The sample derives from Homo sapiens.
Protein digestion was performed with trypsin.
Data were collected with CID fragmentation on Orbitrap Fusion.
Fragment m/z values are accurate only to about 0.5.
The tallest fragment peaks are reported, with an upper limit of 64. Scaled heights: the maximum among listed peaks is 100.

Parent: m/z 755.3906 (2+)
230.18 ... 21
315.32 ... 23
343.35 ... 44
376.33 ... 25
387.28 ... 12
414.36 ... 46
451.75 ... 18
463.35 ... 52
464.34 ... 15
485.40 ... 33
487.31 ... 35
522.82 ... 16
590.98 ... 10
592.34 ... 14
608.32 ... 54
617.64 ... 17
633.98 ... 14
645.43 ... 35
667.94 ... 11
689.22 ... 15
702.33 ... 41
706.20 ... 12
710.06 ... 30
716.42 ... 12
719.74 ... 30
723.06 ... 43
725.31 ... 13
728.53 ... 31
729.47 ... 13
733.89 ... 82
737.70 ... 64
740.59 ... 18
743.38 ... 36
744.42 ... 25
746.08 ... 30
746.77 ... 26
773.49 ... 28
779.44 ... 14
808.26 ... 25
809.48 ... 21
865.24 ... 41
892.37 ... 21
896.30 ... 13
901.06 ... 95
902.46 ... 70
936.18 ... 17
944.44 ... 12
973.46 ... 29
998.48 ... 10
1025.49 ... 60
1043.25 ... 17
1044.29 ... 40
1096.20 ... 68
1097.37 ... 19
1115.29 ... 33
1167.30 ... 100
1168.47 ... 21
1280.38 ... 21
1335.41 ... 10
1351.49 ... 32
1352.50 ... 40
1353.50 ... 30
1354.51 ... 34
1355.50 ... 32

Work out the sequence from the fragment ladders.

In neutral form, the 2+ precursor at m/z 755.3906 has a mass of 1508.767 Da.

y ladder, read from the C-terminal end, beginning with water plus a proton (19.018):
y(n) 608.32: +589.30 = a gap of unknown composition
y(n) 808.26: +199.94 = a mass that would fit A + E, or L/I + S, or T + V
y(n) 865.24: +56.98 = G
y(n) 1025.49: +160.25 = C(+57.02)
y(n) 1096.20: +70.71 = A
y(n) 1167.30: +71.10 = A
Last y -> MH+ (whole peptide): 342.47 = L/I with the terminal +229.16

From a start of one proton (1.007), the b ions read from the N-terminal end:
b1 343.35: +342.34 = L/I with the terminal +229.16
b2 414.36: +71.01 = A
b3 485.40: +71.04 = A
b4 645.43: +160.03 = C(+57.02)
b5 702.33: +56.90 = G
b6 773.49: +71.16 = A
b7 902.46: +128.97 = E
b8 973.46: +71.00 = A
What remains between the final b ion and the whole peptide (MH+, less water)? 518.30 = a gap of unknown composition

These singly charged ions give only part of the sequence: [TMT6plex]-LAAC[Carbamidomethyl]GAEA[gap 518.30]. Mass does not tell L from I, so L stands for either.

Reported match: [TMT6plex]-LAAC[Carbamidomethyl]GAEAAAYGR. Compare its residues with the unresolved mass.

518.30: AAYGR, 518.260 by calculation
Whole peptide: calculated 1508.761 Da, measured 1508.767.

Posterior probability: 0.99
Fragment annotation: [(608.32, "y6"), (808.26, "y8"), (865.24, "y9"), (1025.49, "y10"), (1096.20, "y11"), (1167.30, "y12"), (343.35, "b1"), (414.36, "b2"), (485.40, "b3"), (645.43, "b4"), (702.33, "b5"), (773.49, "b6"), (902.46, "b7"), (973.46, "b8"), (315.32, "a1"), (746.08, "p-H2O 2+"), (1097.37, "y11 isotope"), (1168.47, "y12 isotope")]